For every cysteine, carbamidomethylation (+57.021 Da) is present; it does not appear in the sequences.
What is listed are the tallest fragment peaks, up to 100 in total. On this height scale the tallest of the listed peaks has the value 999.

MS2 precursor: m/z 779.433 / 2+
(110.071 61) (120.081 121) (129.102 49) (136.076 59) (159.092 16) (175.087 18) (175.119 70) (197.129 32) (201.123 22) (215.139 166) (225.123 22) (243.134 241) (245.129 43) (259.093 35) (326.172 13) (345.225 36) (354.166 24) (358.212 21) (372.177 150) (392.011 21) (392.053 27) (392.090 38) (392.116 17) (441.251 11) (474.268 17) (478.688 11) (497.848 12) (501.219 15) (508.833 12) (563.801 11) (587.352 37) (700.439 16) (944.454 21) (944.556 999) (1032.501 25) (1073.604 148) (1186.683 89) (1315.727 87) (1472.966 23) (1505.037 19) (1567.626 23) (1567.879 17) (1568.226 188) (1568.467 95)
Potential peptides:
- IEELEPFIIEAVR (confidence 0.99)
Mods: none; Formula: C72H116N16O22; Monoisotopic mass: 1556.8450 Da; From protein: Eukaryotic translation initiation factor 3 subunit M (A0A5K4F9L7); Residues whose order the peaks leave open: I1-E2, P6-F7, A11-V12
Matched peaks:
mz,ion
944.556,y8
243.134,b2
215.139,a2
372.177,b3
1073.604,y9
120.081,F immonium
1186.683,y10
1315.727,y11
175.119,y1
245.129,internal PF
587.352,y5
345.225,y3
259.093,internal EE
354.166,b3-H2O
225.123,b2-H2O
358.212,internal PFI
474.268,y4
700.439,y6
501.219,internal EELE

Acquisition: Organism(s): Schistosoma mansoni. Sample conditions: material: esophageal fragment; time: adult, 45 days after mouse infection. Digestion protease: trypsin.